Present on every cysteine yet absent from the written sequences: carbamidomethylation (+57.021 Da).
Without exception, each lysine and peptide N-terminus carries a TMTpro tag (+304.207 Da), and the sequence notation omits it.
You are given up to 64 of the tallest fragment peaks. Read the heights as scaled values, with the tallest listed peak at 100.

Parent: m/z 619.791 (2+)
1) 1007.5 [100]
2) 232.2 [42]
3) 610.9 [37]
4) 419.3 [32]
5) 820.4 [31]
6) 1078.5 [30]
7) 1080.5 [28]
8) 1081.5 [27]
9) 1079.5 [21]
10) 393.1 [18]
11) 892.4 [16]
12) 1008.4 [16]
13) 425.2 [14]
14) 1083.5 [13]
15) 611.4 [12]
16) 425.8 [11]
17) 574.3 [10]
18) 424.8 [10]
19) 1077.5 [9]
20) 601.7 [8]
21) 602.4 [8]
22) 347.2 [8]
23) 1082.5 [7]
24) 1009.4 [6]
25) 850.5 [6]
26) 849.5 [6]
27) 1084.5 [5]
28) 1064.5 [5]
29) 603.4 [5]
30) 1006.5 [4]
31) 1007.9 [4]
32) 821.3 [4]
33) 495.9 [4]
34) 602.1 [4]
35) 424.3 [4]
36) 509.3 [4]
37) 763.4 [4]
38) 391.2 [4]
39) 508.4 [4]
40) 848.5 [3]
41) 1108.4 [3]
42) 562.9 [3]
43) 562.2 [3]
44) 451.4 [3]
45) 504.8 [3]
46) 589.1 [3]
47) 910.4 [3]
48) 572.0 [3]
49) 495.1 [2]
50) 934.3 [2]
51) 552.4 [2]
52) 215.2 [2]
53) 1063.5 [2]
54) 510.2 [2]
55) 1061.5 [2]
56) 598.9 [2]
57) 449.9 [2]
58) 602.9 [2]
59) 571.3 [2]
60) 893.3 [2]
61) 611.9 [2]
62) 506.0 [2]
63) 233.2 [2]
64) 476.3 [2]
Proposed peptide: NPSCEDGR
Conf.: near certain, 98%
Other possibilities: -
Modified residues: only the fixed ones
Calculated monoisotopic mass: 1237.5682 Da
Explained intensity: 45%
Observed mass: 1237.567 Da
Residues whose order the peaks leave open: P2-S3
Peak identities: 215.2 = y2-NH3, 232.2 = y2, 347.2 = y3, 419.3 = b1, 603.4 = b3, 610.9 = parent-H2O++, 763.4 = b4, 820.4 = y7, 821.3 = y7 isotope, 892.4 = b5, 893.3 = b5 isotope, 1007.5 = b6, 1064.5 = b7

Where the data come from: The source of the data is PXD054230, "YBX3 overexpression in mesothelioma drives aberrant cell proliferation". Organism: Homo sapiens. Experimental condition: material: cultured cells; extract: OOPS interface (RNA-bound proteins); mixed conditions: mesothelioma patient-derived cell lines 7T, 8T, 13T and healthy primary control cells. The digesting enzyme was trypsin. Measured on Orbitrap Fusion Lumos (CID). Fragment m/z values are accurate only to about 0.5.